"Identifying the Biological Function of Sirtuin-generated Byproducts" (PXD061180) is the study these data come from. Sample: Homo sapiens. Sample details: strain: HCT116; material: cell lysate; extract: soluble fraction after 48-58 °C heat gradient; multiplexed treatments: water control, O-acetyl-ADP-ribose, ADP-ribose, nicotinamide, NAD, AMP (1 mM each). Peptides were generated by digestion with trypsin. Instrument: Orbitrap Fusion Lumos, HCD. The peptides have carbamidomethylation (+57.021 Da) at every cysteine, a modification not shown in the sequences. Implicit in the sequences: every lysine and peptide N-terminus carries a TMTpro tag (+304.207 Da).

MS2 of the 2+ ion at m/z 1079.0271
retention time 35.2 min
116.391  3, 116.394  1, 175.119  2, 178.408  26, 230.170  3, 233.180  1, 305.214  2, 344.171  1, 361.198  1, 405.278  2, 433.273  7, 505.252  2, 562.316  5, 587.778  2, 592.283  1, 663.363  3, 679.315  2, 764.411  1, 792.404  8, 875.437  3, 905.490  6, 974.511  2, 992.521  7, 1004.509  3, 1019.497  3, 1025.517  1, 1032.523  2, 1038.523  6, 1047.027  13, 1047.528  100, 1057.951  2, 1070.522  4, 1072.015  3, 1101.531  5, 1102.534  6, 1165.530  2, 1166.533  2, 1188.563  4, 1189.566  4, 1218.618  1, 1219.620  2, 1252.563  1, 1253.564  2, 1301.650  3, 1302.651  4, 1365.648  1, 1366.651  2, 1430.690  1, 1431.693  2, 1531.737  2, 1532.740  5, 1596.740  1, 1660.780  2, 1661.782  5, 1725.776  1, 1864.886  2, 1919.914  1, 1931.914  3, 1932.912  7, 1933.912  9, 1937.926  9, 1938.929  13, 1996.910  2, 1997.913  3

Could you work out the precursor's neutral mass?
The value is 2156.040 Da, the product of (m/z − 1.00728) and 2.

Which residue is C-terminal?
Arginine (R).

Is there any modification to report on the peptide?
Yes, report oxidation on M9.

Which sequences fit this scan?
QETELSPEM(ox)ISSGSWR
Conf.: very strong

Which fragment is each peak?
1047.03,prec-CH4SO++
792.40,b4
992.52,b6
433.27,b1
905.49,b5
1102.53,y10-CH4SO M+1
562.32,b2
1101.53,y10-CH4SO
1302.65,y12-CH4SO M+1
1189.57,y11-CH4SO M+1
1188.56,y11-CH4SO
1070.52,prec-NH3++
1301.65,y12-CH4SO
663.36,b3
875.44,y8-CH4SO
679.32,y6
1166.53,y10 M+1
175.12,y1
1531.74,y14-CH4SO
1165.53,y10
1253.56,y11 M+1
1431.69,y13-CH4SO M+1
305.21,intact tag
974.51,b6-H2O
505.25,y4
405.28,a1
1219.62,b8 M+1
1660.78,y15-CH4SO
1252.56,y11
764.41,a4
344.17,y2-NH3
1218.62,b8
592.28,y5
1430.69,y13-CH4SO
1365.65,b9
361.20,y2